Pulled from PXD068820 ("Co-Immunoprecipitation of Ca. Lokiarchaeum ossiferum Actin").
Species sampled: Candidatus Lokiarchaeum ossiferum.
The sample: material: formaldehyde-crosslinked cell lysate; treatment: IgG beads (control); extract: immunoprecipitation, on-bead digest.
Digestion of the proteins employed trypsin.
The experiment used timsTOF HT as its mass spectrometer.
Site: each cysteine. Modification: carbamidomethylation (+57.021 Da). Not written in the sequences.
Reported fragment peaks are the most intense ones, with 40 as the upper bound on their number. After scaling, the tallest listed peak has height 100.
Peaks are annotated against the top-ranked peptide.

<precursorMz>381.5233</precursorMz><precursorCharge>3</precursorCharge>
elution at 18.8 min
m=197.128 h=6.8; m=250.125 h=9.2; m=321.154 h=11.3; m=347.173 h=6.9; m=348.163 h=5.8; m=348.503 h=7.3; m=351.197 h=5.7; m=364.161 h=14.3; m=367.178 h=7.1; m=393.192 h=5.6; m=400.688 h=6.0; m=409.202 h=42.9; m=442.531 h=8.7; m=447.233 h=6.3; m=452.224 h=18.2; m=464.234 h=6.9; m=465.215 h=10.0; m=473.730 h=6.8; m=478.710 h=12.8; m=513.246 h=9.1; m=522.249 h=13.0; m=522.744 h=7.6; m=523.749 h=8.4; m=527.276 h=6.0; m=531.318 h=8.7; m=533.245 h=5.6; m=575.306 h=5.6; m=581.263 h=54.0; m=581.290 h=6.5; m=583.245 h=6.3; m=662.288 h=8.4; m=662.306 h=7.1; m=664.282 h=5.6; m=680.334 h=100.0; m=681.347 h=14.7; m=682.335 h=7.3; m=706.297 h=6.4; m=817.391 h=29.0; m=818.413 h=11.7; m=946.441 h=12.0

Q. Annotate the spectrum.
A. 680.334 -> y5; 581.263 -> y4; 409.202 -> y6++; 817.391 -> y6; 452.224 -> y3; 364.161 -> int. PEH; 522.249 -> y8++; 946.441 -> y7; 321.154 -> y2-NH3; 465.215 -> y7-NH3++; 513.246 -> y8-H2O++; 348.503 -> y8+++; 197.128 -> b2; 473.730 -> y7++; 400.688 -> y6-NH3++

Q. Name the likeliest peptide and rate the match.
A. VPEHVENYR - 99%